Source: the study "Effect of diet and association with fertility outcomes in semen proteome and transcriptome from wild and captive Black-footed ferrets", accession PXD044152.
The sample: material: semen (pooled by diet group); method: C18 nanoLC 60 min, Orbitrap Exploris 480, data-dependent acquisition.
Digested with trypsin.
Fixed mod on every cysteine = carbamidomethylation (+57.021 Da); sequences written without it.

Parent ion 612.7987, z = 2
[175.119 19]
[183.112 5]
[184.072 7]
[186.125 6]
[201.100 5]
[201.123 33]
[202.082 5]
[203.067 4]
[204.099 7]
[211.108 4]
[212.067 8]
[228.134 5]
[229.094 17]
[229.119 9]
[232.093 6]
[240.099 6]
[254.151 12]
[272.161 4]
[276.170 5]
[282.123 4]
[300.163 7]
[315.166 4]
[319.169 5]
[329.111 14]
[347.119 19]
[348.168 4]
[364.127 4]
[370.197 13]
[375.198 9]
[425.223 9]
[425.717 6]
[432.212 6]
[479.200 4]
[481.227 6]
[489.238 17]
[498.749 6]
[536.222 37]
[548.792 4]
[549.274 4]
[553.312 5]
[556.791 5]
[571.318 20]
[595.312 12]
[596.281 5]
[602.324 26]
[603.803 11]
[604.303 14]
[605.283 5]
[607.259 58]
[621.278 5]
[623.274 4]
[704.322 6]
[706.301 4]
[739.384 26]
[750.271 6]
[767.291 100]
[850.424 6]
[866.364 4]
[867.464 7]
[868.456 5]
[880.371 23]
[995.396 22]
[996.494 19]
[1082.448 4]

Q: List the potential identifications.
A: EVEQHLNAER (90%)

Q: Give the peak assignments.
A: 201.12 [a2]; 602.32 [y5]; 739.38 [y6]; 175.12 [y1]; 996.49 [y8]; 489.24 [y4]; 604.30 [p-H2O²⁺+i]; 370.20 [y6²⁺]; 603.80 [p-H2O²⁺]; 229.12 [b2]; 425.22 [y7-H2O²⁺]; 375.20 [y3]; 850.42 [y7-NH3]; 498.75 [y8²⁺]; 425.72 [y7-NH3²⁺]; 211.11 [b2-H2O]; 623.27 [b5]
Probably co-isolated: SGSDLCAGCGSR (2+), giving 232.09 [b3]; 347.12 [b4]; 479.20 [y4]; 536.22 [y5]; 607.26 [y6]; 767.29 [y7]; 880.37 [y8]